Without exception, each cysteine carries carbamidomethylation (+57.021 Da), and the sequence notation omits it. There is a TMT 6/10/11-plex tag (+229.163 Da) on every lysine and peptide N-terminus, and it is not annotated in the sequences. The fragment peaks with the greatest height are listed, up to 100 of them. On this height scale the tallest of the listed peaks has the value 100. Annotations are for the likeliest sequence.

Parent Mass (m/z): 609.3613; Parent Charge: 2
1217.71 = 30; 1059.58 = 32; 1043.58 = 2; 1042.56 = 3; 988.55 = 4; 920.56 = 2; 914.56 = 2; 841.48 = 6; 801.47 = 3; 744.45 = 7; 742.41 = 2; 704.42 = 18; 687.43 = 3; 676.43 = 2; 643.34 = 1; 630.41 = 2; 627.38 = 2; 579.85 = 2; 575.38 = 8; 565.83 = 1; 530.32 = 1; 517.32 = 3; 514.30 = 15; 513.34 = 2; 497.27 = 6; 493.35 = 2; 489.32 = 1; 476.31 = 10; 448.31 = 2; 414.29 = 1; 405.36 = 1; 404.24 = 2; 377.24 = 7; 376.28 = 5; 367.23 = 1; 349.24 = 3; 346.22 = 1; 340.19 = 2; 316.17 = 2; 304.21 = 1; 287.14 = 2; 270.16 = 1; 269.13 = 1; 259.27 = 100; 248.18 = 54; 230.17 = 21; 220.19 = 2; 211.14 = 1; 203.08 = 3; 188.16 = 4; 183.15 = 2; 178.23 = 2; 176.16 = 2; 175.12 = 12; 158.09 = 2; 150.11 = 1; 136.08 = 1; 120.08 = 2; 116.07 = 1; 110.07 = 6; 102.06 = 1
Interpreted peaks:
175.12  y1
514.30  y4
643.34  y5
742.41  y6
841.48  y7
377.24  b1
476.31  b2
575.38  b3
704.42  b4
801.47  b5
914.56  b6
158.09  y1-NH3
287.14  y2-NH3
497.27  y4-NH3
349.24  a1
448.31  a2
676.43  a4
1217.71  precursor
340.19  int. EPL
102.06  Imm-E
120.08  Imm-F
230.17  intact tag
Peptide candidates:
#1 FVVEPLER [highly likely, 90%]
Molecular formula: C54[13C]4H93N12[15N]O15
Theoretical neutral mass: 1216.7019 Da
Error: +5.1 ppm
Bond coverage: 7 of 7
Observed mass: 1216.708 Da
Residues the ladder does not order: none

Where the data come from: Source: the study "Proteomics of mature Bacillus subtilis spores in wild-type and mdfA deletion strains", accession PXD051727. organism=Bacillus subtilis PY79. The sample: strain: PY79; material: mature spores; extract: high pH reversed-phase peptide fraction; fraction: 8. Digest: trypsin. MS instrument: Orbitrap Fusion.